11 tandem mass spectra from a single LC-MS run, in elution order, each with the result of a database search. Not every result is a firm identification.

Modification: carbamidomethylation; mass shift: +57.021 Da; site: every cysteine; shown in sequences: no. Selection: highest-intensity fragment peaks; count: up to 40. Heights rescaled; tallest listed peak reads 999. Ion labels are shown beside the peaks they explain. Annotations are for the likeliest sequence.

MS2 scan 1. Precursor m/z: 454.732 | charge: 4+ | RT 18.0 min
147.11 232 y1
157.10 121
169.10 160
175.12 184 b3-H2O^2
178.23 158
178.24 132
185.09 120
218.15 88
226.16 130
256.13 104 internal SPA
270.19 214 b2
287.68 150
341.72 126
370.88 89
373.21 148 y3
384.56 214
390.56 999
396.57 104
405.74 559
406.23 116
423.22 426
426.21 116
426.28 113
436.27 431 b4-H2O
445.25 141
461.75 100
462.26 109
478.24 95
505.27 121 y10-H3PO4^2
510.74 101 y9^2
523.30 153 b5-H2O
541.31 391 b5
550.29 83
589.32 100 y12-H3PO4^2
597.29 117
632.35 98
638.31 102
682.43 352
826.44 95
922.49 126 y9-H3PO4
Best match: RLPSSPASPSPKGT[Phospho]PEK, probability 45% / RLPSSPASPS[Phospho]PKGTPEK, probability 40%
Same sequence; the site is what is uncertain.

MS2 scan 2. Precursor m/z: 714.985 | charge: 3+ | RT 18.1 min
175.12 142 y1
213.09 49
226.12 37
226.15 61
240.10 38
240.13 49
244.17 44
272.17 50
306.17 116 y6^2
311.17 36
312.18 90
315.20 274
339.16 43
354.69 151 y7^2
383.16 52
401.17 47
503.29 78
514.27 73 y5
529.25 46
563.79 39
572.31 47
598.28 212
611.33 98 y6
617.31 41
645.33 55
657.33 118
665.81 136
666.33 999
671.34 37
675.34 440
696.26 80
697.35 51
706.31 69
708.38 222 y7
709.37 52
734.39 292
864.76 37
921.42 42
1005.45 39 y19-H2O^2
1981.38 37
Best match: DSTEAPKPESS[Phospho]PEPPPGQGR, probability 40% / DSTEAPKPES[Phospho]SPEPPPGQGR, probability 15%
Same sequence; the site is what is uncertain.

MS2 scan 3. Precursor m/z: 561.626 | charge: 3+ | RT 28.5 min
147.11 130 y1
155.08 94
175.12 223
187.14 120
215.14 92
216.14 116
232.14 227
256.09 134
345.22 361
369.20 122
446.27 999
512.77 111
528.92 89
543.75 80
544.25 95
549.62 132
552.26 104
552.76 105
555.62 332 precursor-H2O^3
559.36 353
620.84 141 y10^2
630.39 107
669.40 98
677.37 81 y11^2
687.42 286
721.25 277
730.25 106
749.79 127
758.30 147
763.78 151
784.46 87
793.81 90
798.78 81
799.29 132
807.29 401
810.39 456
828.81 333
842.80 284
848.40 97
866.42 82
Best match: EAELKEAEKELHEK, probability 60%

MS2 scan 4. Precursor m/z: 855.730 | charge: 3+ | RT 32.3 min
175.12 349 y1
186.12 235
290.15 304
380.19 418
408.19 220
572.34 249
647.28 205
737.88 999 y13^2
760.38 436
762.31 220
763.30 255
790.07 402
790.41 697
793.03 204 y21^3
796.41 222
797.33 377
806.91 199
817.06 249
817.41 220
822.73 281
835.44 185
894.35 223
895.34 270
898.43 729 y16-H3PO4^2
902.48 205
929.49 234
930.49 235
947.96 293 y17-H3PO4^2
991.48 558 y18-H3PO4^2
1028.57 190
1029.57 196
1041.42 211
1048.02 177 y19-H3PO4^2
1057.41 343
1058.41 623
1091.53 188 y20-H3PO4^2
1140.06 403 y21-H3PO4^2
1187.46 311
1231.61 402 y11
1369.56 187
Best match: STPSLSVHS[Phospho]DSRPPSSTYQQAPR, probability 90%
Elemental formula: C104H166N33O41P; Stretches of unproven order: S1-T2, P3-D10, S11-R12, P13-P22

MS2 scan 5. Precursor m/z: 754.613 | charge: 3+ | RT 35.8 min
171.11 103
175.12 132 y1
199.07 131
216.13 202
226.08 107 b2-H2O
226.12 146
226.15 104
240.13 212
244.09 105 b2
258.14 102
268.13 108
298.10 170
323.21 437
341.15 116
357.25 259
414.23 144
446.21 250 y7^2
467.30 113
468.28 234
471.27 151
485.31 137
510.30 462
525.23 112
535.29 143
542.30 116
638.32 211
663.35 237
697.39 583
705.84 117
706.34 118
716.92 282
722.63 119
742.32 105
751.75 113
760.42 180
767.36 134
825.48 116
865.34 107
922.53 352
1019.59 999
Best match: [Acetyl]-SNGY[Phospho]EDHMAEDCRDDIGR, probability 50% / [Acetyl]-S[Phospho]NGYEDHMAEDCRDDIGR, probability 10%
Same sequence; the site is what is uncertain.

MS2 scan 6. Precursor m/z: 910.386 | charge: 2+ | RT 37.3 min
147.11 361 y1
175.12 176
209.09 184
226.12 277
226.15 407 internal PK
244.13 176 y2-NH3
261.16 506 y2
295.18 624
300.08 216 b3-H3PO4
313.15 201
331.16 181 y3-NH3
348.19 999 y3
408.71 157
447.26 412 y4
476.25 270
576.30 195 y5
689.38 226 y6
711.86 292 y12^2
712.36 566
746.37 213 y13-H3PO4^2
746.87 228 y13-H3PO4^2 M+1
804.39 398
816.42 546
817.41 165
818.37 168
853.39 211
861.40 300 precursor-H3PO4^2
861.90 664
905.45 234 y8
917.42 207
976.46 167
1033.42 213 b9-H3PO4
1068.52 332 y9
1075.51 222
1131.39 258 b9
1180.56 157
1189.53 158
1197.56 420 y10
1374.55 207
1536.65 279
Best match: DDS[Phospho]PKEYTDLEVSNK, probability 99%
Elemental formula: C73H115N18O34P; Stretches of unproven order: D1-S3, P4-K5, T8-D9

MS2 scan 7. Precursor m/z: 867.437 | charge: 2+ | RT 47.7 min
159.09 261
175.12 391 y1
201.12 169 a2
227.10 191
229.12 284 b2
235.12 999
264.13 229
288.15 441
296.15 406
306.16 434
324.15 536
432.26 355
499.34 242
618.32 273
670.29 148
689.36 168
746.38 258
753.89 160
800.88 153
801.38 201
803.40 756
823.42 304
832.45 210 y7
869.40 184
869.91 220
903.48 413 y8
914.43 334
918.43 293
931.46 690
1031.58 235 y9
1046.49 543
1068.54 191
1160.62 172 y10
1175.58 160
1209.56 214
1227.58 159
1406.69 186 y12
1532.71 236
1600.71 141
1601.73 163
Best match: VEVDMEKAESLQVTR, probability 90%
Elemental formula: C72H124N20O27S; Stretches of unproven order: V1-E2, D4-M5, E9-T14

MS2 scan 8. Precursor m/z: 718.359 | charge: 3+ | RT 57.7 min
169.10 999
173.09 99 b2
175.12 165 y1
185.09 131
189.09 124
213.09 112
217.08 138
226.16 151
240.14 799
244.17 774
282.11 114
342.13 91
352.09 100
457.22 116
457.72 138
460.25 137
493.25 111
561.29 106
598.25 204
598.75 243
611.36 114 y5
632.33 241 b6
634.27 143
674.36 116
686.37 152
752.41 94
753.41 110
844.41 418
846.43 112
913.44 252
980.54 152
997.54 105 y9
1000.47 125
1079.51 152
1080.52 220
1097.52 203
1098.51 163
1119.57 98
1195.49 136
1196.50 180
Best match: TAFPSKLETT[Phospho]PTTSPLPER, probability 50% / TAFPSKLET[Phospho]TPTTSPLPER, probability 15% / TAFPS[Phospho]KLETTPTTSPLPER, probability 10% / TAFPSKLETTPTTS[Phospho]PLPER, probability 5%
Same sequence; the site is what is uncertain.

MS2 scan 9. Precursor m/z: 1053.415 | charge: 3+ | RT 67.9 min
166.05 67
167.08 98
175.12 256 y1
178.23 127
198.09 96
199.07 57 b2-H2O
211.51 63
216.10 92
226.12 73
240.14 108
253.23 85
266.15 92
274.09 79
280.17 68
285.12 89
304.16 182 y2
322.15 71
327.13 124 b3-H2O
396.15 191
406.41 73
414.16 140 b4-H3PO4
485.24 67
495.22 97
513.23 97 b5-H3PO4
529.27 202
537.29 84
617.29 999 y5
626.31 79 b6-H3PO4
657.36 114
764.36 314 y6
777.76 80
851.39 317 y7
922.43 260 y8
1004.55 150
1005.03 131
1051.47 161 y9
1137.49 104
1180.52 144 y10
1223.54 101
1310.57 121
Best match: ESQS[Phospho]VLIADGDGSEVS[Phospho]DEEEASFPSEER, probability 25% / ESQSVLIADGDGS[Phospho]EVS[Phospho]DEEEASFPSEER, probability 25% / ES[Phospho]QSVLIADGDGSEVS[Phospho]DEEEASFPSEER, probability 20% / ESQS[Phospho]VLIADGDGS[Phospho]EVSDEEEASFPSEER, probability 10%
Same sequence; the site is what is uncertain.

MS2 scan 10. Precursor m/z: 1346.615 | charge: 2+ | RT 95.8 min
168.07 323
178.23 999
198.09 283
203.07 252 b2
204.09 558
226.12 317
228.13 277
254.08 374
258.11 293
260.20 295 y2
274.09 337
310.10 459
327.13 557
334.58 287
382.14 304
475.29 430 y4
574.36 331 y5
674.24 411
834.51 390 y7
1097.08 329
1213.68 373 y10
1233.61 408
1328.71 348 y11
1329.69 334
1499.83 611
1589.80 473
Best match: DSS[Phospho]QEYTDSTGIDLHEFLVNTLK, probability 30% / DSSQEY[Phospho]TDSTGIDLHEFLVNTLK, probability 20% / DSSQEYTDS[Phospho]TGIDLHEFLVNTLK, probability 15% / DSSQEYT[Phospho]DSTGIDLHEFLVNTLK, probability 5%
Same sequence; the site is what is uncertain.

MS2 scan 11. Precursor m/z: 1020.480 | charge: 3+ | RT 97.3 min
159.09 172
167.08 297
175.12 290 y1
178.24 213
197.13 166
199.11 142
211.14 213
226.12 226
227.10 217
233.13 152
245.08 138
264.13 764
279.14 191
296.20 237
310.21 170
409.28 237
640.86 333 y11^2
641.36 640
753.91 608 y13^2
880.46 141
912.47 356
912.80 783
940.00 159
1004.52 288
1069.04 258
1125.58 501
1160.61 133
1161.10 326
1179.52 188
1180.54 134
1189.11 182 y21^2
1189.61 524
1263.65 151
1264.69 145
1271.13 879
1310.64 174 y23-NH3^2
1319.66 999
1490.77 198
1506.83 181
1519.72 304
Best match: ASS[Phospho]PPYGALEEELEPEPSAFSFLSLRR, probability 35% / AS[Phospho]SPPYGALEEELEPEPSAFSFLSLRR, probability 15% / ASSPPY[Phospho]GALEEELEPEPSAFSFLSLRR, probability 10%
Same sequence; the site is what is uncertain.

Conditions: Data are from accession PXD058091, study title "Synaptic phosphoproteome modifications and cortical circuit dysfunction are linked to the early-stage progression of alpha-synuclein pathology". This one is from Mus musculus. Experimental condition: strain: C57; material: sensorimotor cortex homogenate; treatment: alpha-synuclein preformed fibrils; time: 3 months post-injection; extract: phosphopeptide enrichment (PolyMAC). Proteolysis: trypsin. Spectra were acquired by HCD fragmentation; the instrument was Orbitrap Fusion Lumos.